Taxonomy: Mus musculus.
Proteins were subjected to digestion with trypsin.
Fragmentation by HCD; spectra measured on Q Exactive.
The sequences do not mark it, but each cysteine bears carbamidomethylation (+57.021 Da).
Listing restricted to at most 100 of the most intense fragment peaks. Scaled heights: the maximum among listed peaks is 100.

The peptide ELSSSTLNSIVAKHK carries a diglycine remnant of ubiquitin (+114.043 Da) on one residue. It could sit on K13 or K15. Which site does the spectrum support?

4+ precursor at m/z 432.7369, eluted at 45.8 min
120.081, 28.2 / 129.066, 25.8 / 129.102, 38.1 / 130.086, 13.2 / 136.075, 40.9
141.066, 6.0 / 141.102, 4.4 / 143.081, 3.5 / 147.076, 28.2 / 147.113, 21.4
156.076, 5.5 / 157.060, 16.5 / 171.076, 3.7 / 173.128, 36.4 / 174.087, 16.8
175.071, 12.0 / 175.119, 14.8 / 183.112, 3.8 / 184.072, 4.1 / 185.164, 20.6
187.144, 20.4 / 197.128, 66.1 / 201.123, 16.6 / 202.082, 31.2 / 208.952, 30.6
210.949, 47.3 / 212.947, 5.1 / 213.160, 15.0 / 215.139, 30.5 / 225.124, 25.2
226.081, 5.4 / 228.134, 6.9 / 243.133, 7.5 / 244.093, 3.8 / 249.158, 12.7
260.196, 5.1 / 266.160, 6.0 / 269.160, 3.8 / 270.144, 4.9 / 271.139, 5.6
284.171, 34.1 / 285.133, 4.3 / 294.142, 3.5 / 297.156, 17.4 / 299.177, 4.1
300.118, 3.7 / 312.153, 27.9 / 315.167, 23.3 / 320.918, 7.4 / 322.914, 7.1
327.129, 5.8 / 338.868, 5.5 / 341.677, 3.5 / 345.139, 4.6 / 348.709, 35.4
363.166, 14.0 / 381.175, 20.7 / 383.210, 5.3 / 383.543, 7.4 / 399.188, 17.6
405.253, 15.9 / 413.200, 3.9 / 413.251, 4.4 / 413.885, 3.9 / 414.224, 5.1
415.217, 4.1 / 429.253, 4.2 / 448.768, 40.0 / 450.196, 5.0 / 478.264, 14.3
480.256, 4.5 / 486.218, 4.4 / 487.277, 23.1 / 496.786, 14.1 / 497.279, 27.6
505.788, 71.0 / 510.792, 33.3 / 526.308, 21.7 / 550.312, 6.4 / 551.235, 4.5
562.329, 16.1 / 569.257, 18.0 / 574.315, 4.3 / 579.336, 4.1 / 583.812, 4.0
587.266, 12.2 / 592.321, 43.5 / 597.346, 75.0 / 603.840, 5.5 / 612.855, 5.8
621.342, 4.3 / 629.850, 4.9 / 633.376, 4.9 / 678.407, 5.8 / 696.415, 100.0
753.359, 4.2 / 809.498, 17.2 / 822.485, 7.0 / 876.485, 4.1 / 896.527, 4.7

Placement on K13 fits y1 at 147.113 and y2 at 284.171; placement on K15 does not. The peptide is ELSSSTLNSIVAK[+114.0429]HK, with the modification on K13.

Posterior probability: 99%
Ions assigned: 147.113 [y1 +K] | 284.171 [y2 +H] | 526.308 [y3 +K[+114.0429]] | 597.346 [y4 +A] | 299.177 [y4(2+)] | 696.415 [y5 +V] | 348.709 [y5(2+)] | 809.498 [y6 +I] | 405.253 [y6(2+)] | 896.527 [y7 +S] | 448.768 [y7(2+)] | 505.788 [y8(2+) +N] | 562.329 [y9(2+) +L] | 612.855 [y10(2+) +T] | 243.133 [b2 +EL] | 129.102 [y1-18] | 130.086 [y1-17] | 266.160 [y2-18] | 579.336 [y4-18] | 496.786 [y8-18(2+)] | 497.279 [y8-17(2+)] | 225.124 [b2-18] | 312.153 [b3-18] | 399.188 [b4-18] | 486.218 [b5-18] | 587.266 [b6-18] | 215.139 [a2] | 147.076 [int SS-28] | 157.060 [int SS-18] | 173.128 [int LS-28] | 174.087 [int NS-28] | 175.071 [int SS] | 183.112 [int LS-18] | 184.072 [int NS-18] | 185.164 [int IV-28] | 201.123 [int LS] | 202.082 [int NS] | 213.160 [int IV] | 228.134 [int LN] | 297.156 [int LNS-18] | 315.167 [int LNS] | 413.251 [int VAK[+114.0429]] | 550.312 [int VAK[+114.0429]H]